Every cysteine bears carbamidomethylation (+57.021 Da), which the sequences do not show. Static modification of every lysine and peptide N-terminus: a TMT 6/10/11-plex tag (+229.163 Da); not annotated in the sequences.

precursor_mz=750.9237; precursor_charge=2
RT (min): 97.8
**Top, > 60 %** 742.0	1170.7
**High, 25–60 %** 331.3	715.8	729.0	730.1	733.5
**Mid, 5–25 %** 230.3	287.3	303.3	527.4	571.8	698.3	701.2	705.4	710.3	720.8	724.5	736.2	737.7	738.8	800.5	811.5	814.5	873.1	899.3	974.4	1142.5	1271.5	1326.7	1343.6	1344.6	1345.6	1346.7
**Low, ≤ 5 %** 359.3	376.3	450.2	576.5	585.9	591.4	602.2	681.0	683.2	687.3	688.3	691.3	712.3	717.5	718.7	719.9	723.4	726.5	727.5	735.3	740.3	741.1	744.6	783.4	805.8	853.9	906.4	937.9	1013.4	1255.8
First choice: TPVCLVNELAR [confident, 99%]
Elemental formula: C62[13C]4H114N17[15N]O19S
Calculated monoisotopic mass: 1499.8333 Da
Explained intensity: 45%
Bond coverage: 9 of 10
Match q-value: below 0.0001
Order taken from the database: P2-V3
Fragment ions: 303.3 is a1; 331.3 is b1; 359.3 is y3; 527.4 is b3; 585.9 is y10++; 602.2 is y5; 683.2 is y6-H2O; 687.3 is b4; 742.0 is parent-H2O++; 800.5 is b5; 814.5 is y7; 899.3 is b6; 974.4 is y8; 1013.4 is b7; 1142.5 is b8; 1170.7 is y10; 1255.8 is b9; 1326.7 is b10

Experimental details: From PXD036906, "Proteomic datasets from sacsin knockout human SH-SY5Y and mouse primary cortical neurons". The origin of the sample is Mus musculus. Peptides were produced with trypsin as the protease. Fragmentation was done with CID. MS2 resolution: low (0.5 m/z tolerance).